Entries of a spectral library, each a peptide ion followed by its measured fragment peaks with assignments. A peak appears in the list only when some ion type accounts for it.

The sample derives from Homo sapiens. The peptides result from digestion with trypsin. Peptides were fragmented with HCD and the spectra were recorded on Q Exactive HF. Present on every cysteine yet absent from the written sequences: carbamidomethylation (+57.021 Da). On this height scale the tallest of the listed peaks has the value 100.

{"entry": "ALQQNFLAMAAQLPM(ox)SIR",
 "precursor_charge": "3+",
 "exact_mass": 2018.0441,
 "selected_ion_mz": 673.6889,
 "peakList": [[157.134, 18, "a2"], [175.120, 17, "y1"], [185.129, 11, "b2"], [271.141, 8, "AAQ internal"], [278.167, 7, "y5-CH4SO^2"], [310.166, 30, "y5^2"], [313.187, 7, "b3"], [555.328, 85, "y5-CH4SO"], [619.325, 100, "y5"], [668.412, 24, "y6-CH4SO"], [702.360, 23, "b6"], [732.410, 30, "y6"], [796.473, 30, "y7-CH4SO"], [815.447, 9, "b7"], [860.468, 27, "y7"], [867.506, 24, "y8-CH4SO"], [869.452, 16, "b8-NH3"], [886.480, 33, "b8"], [931.501, 19, "y8"], [938.549, 14, "y9-CH4SO"], [1002.547, 13, "y9"], [1017.529, 7, "b9"], [1069.583, 6, "y10-CH4SO"]]}
Chance of being right: 99%

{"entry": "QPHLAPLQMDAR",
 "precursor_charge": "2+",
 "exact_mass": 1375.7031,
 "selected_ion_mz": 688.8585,
 "peakList": [[110.072, 51, "immonium H"], [112.087, 4, "immonium R-NH3"], [158.093, 3, "y1-NH3"], [169.097, 4, "AP internal"], [175.119, 14, "y1"], [198.124, 3, "a2"], [208.109, 59, "b2-H2O"], [209.092, 7, "b2-NH3"], [223.156, 36, "HL-CO internal"], [226.119, 7, "b2"], [229.130, 3, "y2-NH3"], [235.120, 7, "PH internal"], [246.157, 100, "y2"], [251.151, 47, "HL internal"], [322.187, 14, "HLA internal"], [339.203, 5, "PLQ internal"], [345.167, 11, "b3-H2O"], [346.151, 50, "b3-NH3"], [361.183, 3, "y3"], [363.178, 4, "b3"], [415.714, 3, "y7^2"], [458.252, 5, "b4-H2O"], [459.236, 35, "b4-NH3"], [492.224, 4, "y4"], [529.289, 4, "b5-H2O"], [530.274, 25, "b5-NH3"], [576.305, 21, "y10^2"], [585.272, 6, "PLQMD internal"], [620.282, 4, "y5"], [656.310, 4, "PLQMDA internal"], [679.854, 28, "p-H2O^2"], [733.362, 4, "y6"], [813.390, 5, "y7-NH3"], [830.420, 100, "y7"], [901.457, 83, "y8"], [1014.542, 34, "y9"], [1113.557, 9, "b10-H2O"], [1114.546, 7, "b10-NH3"], [1151.601, 34, "y10"]]}
Chance of being right: 99%

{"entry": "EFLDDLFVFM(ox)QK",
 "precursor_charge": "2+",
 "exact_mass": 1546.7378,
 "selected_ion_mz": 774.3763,
 "peakList": [[120.081, 100, "immonium F"], [129.103, 28, "y1-H2O"], [130.087, 13, "y1-NH3"], [147.113, 15, "y1"], [201.124, 23, "LD-CO internal"], [229.119, 23, "LD internal"], [233.166, 11, "FL-CO internal"], [249.124, 98, "a2"], [258.145, 19, "y2-NH3"], [259.108, 20, "b2-H2O"], [261.161, 9, "FL internal"], [275.172, 14, "y2"], [277.119, 38, "b2"], [344.146, 38, "LDD internal"], [358.209, 13, "y3-CH4SO"], [372.194, 15, "b3-H2O"], [376.188, 8, "FLD internal"], [422.208, 28, "y3"], [491.214, 11, "FLDD internal"], [505.278, 28, "y4-CH4SO"], [569.277, 44, "y4"], [602.243, 16, "b5-H2O"], [604.351, 15, "y5-CH4SO"], [668.348, 26, "y5"], [751.416, 25, "y6-CH4SO"], [815.414, 32, "y6"], [864.502, 9, "y7-CH4SO"], [928.493, 11, "y7"], [1094.555, 13, "y9-CH4SO"], [1158.548, 13, "y9"]]}
Chance of being right: 99%

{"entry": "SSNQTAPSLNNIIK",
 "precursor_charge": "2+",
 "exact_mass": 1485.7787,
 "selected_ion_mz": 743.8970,
 "peakList": [[129.103, 47, "y1-H2O"], [130.087, 20, "y1-NH3"], [147.077, 10, "a2"], [147.113, 29, "y1"], [157.061, 16, "b2-H2O"], [175.072, 10, "b2"], [260.197, 10, "y2"], [271.104, 8, "b3-H2O"], [326.147, 10, "NQT-H2O internal"], [342.180, 8, "LNN internal"], [344.156, 9, "NQT internal"], [417.174, 9, "b4"], [487.324, 9, "y4"], [518.217, 9, "b5"], [571.244, 9, "b6-H2O"], [639.348, 25, "PSLNNI internal"], [898.538, 100, "y8"], [969.573, 34, "y9"], [1070.623, 22, "y10"]]}
Chance of being right: 99%

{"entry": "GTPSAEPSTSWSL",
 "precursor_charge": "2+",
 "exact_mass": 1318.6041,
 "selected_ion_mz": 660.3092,
 "peakList": [[131.082, 12, "a2"], [132.102, 46, "y1"], [157.098, 14, "PS-CO internal"], [159.077, 14, "b2"], [159.092, 100, "immonium W"], [167.082, 22, "PS-H2O internal"], [185.093, 34, "PS internal"], [201.088, 8, "AE internal"], [201.124, 15, "y2-H2O"], [219.134, 73, "y2"], [238.119, 39, "b3-H2O"], [246.124, 14, "SW-CO internal"], [256.130, 26, "b3"], [268.130, 25, "TPS-H2O internal"], [274.119, 26, "SW internal"], [286.140, 10, "TPS internal"], [288.119, 8, "SAE internal"], [325.152, 5, "b4-H2O"], [373.172, 18, "PSTS internal"], [385.172, 65, "PSAE internal"], [396.189, 13, "b5-H2O"], [405.217, 7, "y3"], [414.200, 7, "b5"], [525.232, 37, "b6-H2O"], [543.244, 11, "b6"], [559.252, 14, "PSTSW internal"], [646.287, 7, "PSTSWS internal"], [759.365, 7, "y7-H2O"], [777.379, 36, "y7"]]}
Chance of being right: 99%